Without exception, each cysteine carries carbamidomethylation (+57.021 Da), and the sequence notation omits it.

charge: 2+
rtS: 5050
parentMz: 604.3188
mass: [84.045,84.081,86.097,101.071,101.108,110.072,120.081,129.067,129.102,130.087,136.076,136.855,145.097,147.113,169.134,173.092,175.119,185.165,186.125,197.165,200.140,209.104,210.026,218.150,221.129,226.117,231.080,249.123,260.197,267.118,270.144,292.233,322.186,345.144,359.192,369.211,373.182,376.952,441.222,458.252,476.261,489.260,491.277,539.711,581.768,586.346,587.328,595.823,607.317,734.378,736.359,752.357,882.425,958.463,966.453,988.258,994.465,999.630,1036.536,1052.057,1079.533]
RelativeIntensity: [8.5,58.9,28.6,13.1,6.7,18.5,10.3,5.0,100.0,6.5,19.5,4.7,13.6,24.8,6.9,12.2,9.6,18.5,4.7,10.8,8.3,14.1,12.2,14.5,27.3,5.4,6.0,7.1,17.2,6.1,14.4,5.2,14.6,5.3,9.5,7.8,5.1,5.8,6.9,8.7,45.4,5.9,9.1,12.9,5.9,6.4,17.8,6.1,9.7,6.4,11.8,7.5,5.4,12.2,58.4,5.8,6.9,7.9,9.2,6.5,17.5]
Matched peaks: 84.05 = imm. E-H2O; 84.08 = imm. K-NH3; 86.10 = imm. L/I; 101.11 = a1; 120.08 = imm. F; 175.12 = y1; 322.19 = y2; 607.32 = y5; 736.36 = y6; 966.45 = y8; 1079.53 = y9
Peptide call: KITEEGVEFR (confidence 0.99)
Modified residues: none
Molecular formula: C53H86N14O18
Calculated monoisotopic mass: 1206.6245 Da
Mass error: -1.2 ppm
Explained intensity: 27%
From protein: Queuine tRNA-ribosyltransferase (tgt, P66904)
Observed mass: 1206.623 Da

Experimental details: The sample material stems from Staphylococcus aureus. Sample conditions: material: cytoplasmic proteins; method: label-free nanoLC-MS/MS. Peptides were produced with trypsin as the protease.